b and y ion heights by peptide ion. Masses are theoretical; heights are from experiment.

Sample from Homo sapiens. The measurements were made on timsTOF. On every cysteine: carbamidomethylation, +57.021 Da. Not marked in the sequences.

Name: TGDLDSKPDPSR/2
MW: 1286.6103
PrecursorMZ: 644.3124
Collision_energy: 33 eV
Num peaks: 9
262.151 57 y2
274.103 81 b3
359.204 100 y3
387.187 64 b4
502.214 47 b5
571.283 62 y5
699.378 76 y6
717.341 96 b7
929.421 89 b9

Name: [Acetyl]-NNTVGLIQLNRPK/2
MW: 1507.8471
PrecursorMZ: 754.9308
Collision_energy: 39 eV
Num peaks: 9
372.151 62 b3
528.241 91 b5
627.394 53 y5
641.325 32 b6
755.452 40 y6
868.536 51 y7
981.620 100 y8
1038.642 26 y9
1137.710 55 y10

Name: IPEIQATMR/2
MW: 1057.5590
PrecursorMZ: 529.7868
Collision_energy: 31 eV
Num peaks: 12
211.144 16 b2
306.159 38 y2
340.187 26 b3
407.207 36 y3
453.271 27 b4
478.244 77 y4
581.329 25 b5
606.303 100 y5
652.366 30 b6
719.387 81 y6
848.429 77 y7
945.482 22 y8

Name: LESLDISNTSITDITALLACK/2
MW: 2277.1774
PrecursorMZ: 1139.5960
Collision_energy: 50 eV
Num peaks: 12
307.143 69 y2
378.181 69 y3
491.265 84 y4
558.277 92 b5
671.361 92 b6
889.518 56 y8
973.484 61 b9
1105.592 55 y10
1218.676 81 y11
1389.674 100 b13
1502.758 81 b14
1520.799 32 y14

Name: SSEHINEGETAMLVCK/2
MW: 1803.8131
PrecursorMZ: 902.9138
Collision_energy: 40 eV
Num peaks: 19
307.143 34 y2
406.212 24 y3
441.173 100 b4
519.296 19 y4
554.257 30 b5
650.336 38 y5
668.300 29 b6
721.374 42 y6
797.342 56 b7
822.421 51 y7
983.406 27 b9
1008.485 35 y9
1084.454 32 b10
1137.528 25 y10
1155.491 41 b11
1251.571 17 y11
1286.532 19 b12
1364.655 24 y12
1498.684 21 b14

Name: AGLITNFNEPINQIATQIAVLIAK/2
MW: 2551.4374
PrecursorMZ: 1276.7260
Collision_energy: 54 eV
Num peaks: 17
355.234 48 b4
444.318 43 y4
456.282 56 b5
543.386 100 y5
570.325 58 b6
614.424 72 y6
717.393 49 b7
727.508 48 y7
956.614 47 y9
960.479 71 b9
1027.651 57 y10
1170.615 44 b11
1268.794 44 y12
1284.658 39 b12
1525.801 20 b14
1592.973 46 y15
1596.838 33 b15

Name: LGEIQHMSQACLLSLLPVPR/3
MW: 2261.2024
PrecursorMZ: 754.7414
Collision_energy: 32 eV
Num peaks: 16
272.172 47 y2
371.240 23 y3
468.293 70 y4
548.266 38 b10++
581.377 13 y5
628.282 49 b11++
684.824 100 b12++
694.461 19 y6
741.366 21 b13++
781.493 65 y7
784.882 26 b14++
894.577 24 y8
925.492 14 y16++
1024.488 19 b9
1095.525 18 b10
1481.724 10 b13

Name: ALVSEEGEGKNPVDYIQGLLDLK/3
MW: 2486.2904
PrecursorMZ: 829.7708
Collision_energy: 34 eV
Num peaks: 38
284.197 69 b3
371.229 94 b4
450.282 57 y8++
488.308 34 y4
500.271 31 b5
531.813 88 y9++
557.772 73 b11++
601.392 53 y5
606.299 60 b12++
629.314 46 b6
655.833 44 b13++
658.413 44 y6
686.336 36 b7
687.387 72 y12++
713.346 80 b14++
786.472 64 y7
794.878 21 b15++
808.456 38 y14++
836.967 56 y15++
851.420 56 b16++
872.400 42 b9
899.556 27 y8
915.449 100 b17++
929.999 38 y17++
943.960 46 b18++
994.520 20 y18++
1000.495 49 b10
1000.502 55 b19++
1059.042 74 y19++
1062.619 48 y9
1102.558 63 y20++
1114.537 33 b11
1114.558 44 b21++
1152.092 36 y21++
1171.100 52 b22++
1177.646 31 y10
1276.715 17 y11
1310.659 33 b13

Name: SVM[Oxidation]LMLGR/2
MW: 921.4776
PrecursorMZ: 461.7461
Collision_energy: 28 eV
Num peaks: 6
334.143 81 b3
447.227 54 b4
476.265 69 y4
589.349 97 y5
691.352 100 b6
736.384 85 y6

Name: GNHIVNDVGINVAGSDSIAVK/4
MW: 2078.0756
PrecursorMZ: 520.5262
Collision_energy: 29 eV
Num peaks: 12
309.131 36 b3
430.302 100 y4
473.764 60 y10++
517.334 84 y5
632.361 84 y6
652.341 33 b13++
665.372 40 y14++
680.852 83 b14++
719.393 47 y7
724.368 40 b15++
829.441 95 y17++
1019.527 50 b10

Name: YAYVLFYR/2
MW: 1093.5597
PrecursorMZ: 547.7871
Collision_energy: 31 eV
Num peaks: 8
338.182 87 y2
485.251 63 y3
497.239 48 b4
598.335 100 y4
697.403 97 y5
757.392 34 b6
860.466 89 y6
931.504 35 y7

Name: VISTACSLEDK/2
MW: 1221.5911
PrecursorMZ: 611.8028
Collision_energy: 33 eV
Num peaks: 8
391.182 58 y3
504.266 95 y4
591.298 87 y5
751.329 54 y6
822.366 83 y7
923.414 71 y8
1010.446 65 y9
1123.530 100 y10

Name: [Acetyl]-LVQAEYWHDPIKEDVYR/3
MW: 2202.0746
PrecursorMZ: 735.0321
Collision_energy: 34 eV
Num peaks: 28
255.170 66 b2
341.164 54 y5++
383.229 54 b3
437.251 54 y3
454.266 40 b4
510.280 23 y8++
535.259 15 b8++
552.278 19 y4
567.793 82 y9++
583.309 17 b5
592.772 77 b9++
636.323 55 y10++
681.320 42 y5
729.362 32 y11++
746.372 29 b6
809.415 55 y6
810.894 52 y12++
826.409 51 b13++
875.415 63 y13++
910.934 85 y14++
933.457 34 b15++
974.963 100 y15++
1014.989 37 b16++
1019.552 47 y8
1024.497 18 y16++
1134.579 18 y9
1184.537 32 b9
1271.638 29 y10

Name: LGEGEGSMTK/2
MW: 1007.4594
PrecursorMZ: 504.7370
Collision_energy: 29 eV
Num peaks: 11
248.160 53 y2
300.155 25 b3
379.201 33 y3
466.233 32 y4
486.219 14 b5
523.254 52 y5
652.297 17 y6
709.319 86 y7
761.313 15 b8
838.361 71 y8
895.383 100 y9